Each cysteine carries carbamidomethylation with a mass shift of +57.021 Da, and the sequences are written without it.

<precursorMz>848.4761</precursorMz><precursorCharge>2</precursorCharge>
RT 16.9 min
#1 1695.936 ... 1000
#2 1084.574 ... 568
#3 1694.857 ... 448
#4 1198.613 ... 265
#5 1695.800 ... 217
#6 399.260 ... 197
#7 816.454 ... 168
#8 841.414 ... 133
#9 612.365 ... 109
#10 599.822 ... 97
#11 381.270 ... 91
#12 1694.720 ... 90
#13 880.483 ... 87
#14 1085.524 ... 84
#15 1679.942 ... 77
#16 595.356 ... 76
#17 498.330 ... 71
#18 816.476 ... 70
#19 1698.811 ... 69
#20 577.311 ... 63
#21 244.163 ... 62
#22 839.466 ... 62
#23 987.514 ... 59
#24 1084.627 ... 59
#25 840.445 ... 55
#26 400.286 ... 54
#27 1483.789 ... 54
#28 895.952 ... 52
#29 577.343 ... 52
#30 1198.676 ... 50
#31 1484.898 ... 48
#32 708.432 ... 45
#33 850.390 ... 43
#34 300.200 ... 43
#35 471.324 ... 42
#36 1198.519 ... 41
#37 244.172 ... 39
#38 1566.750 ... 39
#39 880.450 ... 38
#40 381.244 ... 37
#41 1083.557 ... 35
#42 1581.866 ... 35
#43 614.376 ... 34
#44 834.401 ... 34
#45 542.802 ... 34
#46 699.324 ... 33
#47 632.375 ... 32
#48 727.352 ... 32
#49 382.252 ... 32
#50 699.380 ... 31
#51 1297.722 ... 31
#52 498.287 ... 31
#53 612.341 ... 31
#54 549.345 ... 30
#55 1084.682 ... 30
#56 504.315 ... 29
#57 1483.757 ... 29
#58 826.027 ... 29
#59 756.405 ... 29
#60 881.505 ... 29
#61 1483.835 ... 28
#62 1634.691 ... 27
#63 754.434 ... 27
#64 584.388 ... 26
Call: LVSVVNPGNPSGAFIPK
Certainty: 99%
Lower-ranked matches: none in contention
Modified residues: none | Elemental formula: C78H126N20O22 | Calculated monoisotopic mass: 1694.9356 Da | Mass error: +1.2 ppm | Explained intensity: 53% | Cleavages seen: 9 of 16 | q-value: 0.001 | Observed mass: 1694.938 Da | Residues the ladder does not order: L1-V2, S3-V4, G8-N9, P10-S11, G12-A13, F14-I15, P16-K17
Fragment assignments: 244.163 (y2), 381.244 (b4-18), 399.260 (b4), 498.330 (b5), 504.315 (y4), 542.802 (y11(2+)), 595.356 (b6-17), 599.822 (y12(2+)), 612.365 (b6), 632.375 (y6), 816.454 (y8), 839.466 (precursor-18(2+)), 880.483 (b9), 987.514 (y10), 1084.574 (y11), 1198.613 (y12), 1483.789 (y15), 1695.936 (precursor)

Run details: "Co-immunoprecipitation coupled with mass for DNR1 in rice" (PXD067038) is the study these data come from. The sample was obtained from Oryza sativa. The peptides come from proteins digested with trypsin. Mass spectrometer autoflex, fragmentation CID.